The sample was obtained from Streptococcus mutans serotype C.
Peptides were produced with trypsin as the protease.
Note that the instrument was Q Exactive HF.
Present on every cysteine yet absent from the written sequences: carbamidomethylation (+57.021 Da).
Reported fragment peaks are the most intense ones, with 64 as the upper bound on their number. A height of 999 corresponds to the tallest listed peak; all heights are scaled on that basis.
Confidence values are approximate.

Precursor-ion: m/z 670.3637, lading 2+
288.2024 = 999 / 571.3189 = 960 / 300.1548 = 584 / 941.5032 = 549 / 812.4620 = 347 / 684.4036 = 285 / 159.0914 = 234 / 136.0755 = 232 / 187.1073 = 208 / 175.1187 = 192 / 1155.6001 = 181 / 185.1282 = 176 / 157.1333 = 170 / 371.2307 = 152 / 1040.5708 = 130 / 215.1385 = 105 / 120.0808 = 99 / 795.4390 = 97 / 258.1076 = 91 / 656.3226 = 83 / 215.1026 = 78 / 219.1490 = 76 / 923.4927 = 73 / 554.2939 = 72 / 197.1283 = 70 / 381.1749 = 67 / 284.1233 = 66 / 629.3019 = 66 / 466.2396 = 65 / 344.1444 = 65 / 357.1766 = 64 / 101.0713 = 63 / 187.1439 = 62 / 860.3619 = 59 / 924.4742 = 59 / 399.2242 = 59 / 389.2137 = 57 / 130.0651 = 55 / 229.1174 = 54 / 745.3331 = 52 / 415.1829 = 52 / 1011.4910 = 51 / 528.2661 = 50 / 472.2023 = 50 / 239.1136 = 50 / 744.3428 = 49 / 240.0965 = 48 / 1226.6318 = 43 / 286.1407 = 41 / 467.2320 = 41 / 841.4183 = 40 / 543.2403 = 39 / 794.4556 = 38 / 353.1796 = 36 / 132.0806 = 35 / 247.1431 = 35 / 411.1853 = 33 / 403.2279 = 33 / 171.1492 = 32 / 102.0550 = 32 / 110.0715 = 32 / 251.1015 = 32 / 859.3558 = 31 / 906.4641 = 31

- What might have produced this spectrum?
  LADVEQIPADIR
Posterior probability: 0.99
Alternative assignments: none

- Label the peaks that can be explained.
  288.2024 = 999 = y2 / 571.3189 = 960 = y5 / 300.1548 = 584 = b3 / 941.5032 = 549 = y8 / 812.4620 = 347 = y7 / 684.4036 = 285 = y6 / 159.0914 = 234 = none / 136.0755 = 232 = none / 187.1073 = 208 = int(DV-CO) / 175.1187 = 192 = y1 / 1155.6001 = 181 = y10 / 185.1282 = 176 = b2 / 157.1333 = 170 = a2 / 371.2307 = 152 = a4 / 1040.5708 = 130 = y9 / 215.1385 = 105 = none / 120.0808 = 99 = none / 795.4390 = 97 = y7-NH3 / 258.1076 = 91 = int(EQ) / 656.3226 = 83 = b6 / 215.1026 = 78 = int(DV) / 219.1490 = 76 = none / 923.4927 = 73 = y8-H2O / 554.2939 = 72 = y5-NH3 / 197.1283 = 70 = none / 381.1749 = 67 = none / 284.1233 = 66 = int(PAD) / 629.3019 = 66 = none / 466.2396 = 65 = none / 344.1444 = 65 = int(DVE) / 357.1766 = 64 = int(VEQ) / 101.0713 = 63 = immonium Q / 187.1439 = 62 = none / 860.3619 = 59 = none / 924.4742 = 59 = y8-NH3 / 399.2242 = 59 = b4 / 389.2137 = 57 = none / 130.0651 = 55 = none / 229.1174 = 54 = int(VE) / 745.3331 = 52 = none / 415.1829 = 52 = int(ADVE) / 1011.4910 = 51 = none / 528.2661 = 50 = b5 / 472.2023 = 50 = int(DVEQ) / 239.1136 = 50 = none / 744.3428 = 49 = none / 240.0965 = 48 = int(EQ-H2O) / 1226.6318 = 43 = y11 / 286.1407 = 41 = int(ADV) / 467.2320 = 41 = none / 841.4183 = 40 = none / 543.2403 = 39 = none / 794.4556 = 38 = y7-H2O / 353.1796 = 36 = none / 132.0806 = 35 = none / 247.1431 = 35 = none / 411.1853 = 33 = none / 403.2279 = 33 = y3 / 171.1492 = 32 = none / 102.0550 = 32 = immonium E / 110.0715 = 32 = none / 251.1015 = 32 = none / 859.3558 = 31 = none / 906.4641 = 31 = none

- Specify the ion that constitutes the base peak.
  The peak at m/z 288.2024 is assigned to y2, which represents the last 2 residues (IR), charge 1+.